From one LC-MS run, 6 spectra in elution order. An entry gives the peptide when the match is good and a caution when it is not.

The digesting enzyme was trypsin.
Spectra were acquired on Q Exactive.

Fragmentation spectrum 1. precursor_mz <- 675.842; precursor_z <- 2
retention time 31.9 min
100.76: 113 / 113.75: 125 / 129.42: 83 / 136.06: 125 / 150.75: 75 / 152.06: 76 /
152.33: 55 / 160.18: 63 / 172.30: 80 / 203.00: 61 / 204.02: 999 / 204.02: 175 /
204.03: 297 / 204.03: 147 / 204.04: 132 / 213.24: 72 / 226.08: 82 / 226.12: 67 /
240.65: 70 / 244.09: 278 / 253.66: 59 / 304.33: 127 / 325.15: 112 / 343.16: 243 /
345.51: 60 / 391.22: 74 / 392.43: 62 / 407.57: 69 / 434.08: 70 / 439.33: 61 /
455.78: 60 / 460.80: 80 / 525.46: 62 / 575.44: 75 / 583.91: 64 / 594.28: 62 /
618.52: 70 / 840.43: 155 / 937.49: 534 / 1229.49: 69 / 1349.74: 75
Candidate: ENVAPPQPQNTR
Assignment confidence: 85%
Also possible: none close
Peak labels: 226.08 -> b2-H2O; 244.09 -> b2; 325.15 -> b3-H2O; 343.16 -> b3; 840.43 -> y7; 937.49 -> y8

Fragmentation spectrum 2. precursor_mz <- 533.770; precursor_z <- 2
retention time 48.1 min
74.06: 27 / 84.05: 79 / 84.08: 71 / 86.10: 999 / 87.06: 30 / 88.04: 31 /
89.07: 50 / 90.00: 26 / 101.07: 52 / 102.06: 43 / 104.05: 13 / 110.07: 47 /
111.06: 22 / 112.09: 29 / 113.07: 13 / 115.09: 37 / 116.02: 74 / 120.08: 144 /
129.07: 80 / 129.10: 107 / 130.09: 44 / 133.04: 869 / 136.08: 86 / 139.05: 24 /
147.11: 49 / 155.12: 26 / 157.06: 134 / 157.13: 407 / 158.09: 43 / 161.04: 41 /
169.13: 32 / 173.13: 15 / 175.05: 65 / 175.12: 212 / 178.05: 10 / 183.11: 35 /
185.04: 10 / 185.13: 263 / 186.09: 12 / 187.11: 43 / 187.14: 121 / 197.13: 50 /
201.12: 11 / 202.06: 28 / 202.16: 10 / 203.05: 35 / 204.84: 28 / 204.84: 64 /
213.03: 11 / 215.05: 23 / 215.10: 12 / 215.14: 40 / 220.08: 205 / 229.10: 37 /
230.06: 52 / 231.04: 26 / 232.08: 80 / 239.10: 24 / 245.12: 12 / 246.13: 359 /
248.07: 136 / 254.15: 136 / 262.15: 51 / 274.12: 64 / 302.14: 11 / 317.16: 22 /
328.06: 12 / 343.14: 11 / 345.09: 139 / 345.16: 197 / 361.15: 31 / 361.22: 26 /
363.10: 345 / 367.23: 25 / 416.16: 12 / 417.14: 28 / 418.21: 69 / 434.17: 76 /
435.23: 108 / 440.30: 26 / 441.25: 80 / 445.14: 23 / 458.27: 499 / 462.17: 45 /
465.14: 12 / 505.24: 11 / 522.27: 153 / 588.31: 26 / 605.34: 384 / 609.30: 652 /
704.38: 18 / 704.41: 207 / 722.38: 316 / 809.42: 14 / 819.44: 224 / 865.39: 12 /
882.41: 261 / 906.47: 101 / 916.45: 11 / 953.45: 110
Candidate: LAC(cam)LSSPYR
Assignment confidence: 98%
Also possible: none close
Peak labels: 86.10 -> L/I immonium; 112.09 -> R-NH3 immonium; 133.04 -> C(cam) immonium; 136.08 -> Y immonium; 157.13 -> a2; 158.09 -> y1-NH3; 175.12 -> y1; 185.13 -> b2; 317.16 -> a3; 343.14 -> C(cam)LS-H2O internal; 345.16 -> b3; 361.15 -> C(cam)LS internal; 418.21 -> y3-NH3; 435.23 -> y3; 505.24 -> y4-NH3; 522.27 -> y4; 609.30 -> y5; 704.38 -> y6-H2O; 722.38 -> y6; 865.39 -> y7-NH3; 882.41 -> y7; 953.45 -> y8
Probable co-eluting peptide: C(cam)SDVFPVSR, 2+, precursor 533.75. Ions: 248.07 -> b2; 262.15 -> y2; 361.22 -> y3; 363.10 -> b3; 458.27 -> y4; 462.17 -> b4; 605.34 -> y5; 704.41 -> y6; 819.44 -> y7; 906.47 -> y8

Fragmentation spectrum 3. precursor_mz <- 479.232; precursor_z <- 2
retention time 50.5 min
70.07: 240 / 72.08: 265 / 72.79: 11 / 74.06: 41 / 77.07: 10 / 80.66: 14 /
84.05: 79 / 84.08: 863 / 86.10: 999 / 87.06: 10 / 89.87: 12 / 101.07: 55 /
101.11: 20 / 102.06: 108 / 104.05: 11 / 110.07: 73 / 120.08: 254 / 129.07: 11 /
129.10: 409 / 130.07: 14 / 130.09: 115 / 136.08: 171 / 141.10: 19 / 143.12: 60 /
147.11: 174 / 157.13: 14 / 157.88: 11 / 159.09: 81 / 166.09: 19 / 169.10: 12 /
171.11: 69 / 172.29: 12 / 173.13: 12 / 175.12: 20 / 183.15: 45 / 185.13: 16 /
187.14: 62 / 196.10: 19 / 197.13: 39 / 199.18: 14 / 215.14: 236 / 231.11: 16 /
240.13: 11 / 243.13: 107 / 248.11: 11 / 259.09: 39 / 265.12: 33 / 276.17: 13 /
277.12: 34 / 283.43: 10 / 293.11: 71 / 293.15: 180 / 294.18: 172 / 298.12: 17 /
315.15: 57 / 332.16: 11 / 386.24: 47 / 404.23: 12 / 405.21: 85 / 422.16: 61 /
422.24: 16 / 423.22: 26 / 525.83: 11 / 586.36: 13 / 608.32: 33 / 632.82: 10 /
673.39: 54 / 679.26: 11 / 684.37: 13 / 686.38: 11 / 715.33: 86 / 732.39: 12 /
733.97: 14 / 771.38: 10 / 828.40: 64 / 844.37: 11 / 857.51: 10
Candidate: LEYEEFK
Assignment confidence: 75%
Also possible: none close
Peak labels: 84.05 -> E-H2O immonium; 84.08 -> K-NH3 immonium; 86.10 -> L/I immonium; 101.11 -> K immonium; 102.06 -> E immonium; 120.08 -> F immonium; 129.10 -> y1-H2O; 130.09 -> y1-NH3; 136.08 -> Y immonium; 147.11 -> y1; 215.14 -> a2; 243.13 -> b2; 276.17 -> y2-H2O; 294.18 -> y2; 405.21 -> y3-H2O; 422.16 -> EYE internal; 423.22 -> y3; 715.33 -> y5; 844.37 -> y6

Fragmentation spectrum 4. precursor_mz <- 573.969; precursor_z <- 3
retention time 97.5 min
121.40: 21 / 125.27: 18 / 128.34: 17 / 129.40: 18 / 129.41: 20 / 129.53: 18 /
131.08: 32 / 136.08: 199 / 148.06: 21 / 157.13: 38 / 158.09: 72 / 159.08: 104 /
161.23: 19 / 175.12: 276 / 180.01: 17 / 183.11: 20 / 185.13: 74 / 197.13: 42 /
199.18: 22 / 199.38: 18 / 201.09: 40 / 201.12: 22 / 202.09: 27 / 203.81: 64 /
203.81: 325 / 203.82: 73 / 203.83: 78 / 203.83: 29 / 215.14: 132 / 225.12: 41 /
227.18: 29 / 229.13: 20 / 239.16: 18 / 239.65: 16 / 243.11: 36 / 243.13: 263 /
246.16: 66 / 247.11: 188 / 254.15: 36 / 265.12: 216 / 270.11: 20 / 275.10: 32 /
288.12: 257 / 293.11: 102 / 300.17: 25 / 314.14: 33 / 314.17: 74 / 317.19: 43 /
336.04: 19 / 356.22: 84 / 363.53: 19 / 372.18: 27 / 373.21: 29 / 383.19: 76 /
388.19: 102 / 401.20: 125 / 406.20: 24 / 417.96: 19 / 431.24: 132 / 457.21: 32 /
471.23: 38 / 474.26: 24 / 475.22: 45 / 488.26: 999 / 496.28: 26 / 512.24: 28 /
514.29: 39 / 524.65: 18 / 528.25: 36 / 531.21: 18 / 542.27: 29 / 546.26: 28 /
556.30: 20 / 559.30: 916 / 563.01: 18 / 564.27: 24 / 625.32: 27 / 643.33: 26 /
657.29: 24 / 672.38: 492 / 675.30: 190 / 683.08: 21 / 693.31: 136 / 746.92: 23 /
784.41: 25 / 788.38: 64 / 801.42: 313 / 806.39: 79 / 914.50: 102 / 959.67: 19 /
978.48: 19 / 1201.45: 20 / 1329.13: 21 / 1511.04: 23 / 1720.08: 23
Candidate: no reliable match

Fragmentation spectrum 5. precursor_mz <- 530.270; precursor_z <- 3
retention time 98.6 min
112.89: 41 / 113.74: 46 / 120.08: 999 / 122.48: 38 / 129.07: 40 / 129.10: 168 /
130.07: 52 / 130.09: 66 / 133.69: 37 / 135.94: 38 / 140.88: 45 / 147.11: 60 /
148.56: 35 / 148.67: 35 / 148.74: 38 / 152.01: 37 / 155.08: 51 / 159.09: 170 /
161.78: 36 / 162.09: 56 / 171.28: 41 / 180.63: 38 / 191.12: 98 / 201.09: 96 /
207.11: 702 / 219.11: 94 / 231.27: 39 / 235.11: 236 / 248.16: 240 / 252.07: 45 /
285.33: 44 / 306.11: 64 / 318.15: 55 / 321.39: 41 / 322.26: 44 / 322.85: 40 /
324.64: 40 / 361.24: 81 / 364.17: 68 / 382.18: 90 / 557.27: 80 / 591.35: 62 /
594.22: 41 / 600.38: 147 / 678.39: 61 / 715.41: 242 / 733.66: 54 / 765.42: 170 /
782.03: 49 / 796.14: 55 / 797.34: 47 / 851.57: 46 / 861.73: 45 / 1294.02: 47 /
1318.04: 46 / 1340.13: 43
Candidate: no reliable match

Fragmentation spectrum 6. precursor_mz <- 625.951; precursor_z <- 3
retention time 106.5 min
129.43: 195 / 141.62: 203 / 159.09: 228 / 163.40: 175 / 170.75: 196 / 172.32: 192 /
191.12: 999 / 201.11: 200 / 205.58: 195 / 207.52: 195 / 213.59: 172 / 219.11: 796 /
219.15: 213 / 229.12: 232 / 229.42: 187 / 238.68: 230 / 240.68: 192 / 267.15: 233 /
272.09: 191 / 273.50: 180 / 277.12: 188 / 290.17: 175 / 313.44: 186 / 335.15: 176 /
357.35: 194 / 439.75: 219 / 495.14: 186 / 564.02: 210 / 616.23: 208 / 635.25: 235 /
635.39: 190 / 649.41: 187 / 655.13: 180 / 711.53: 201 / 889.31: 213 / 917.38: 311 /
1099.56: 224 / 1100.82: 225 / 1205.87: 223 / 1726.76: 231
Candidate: none found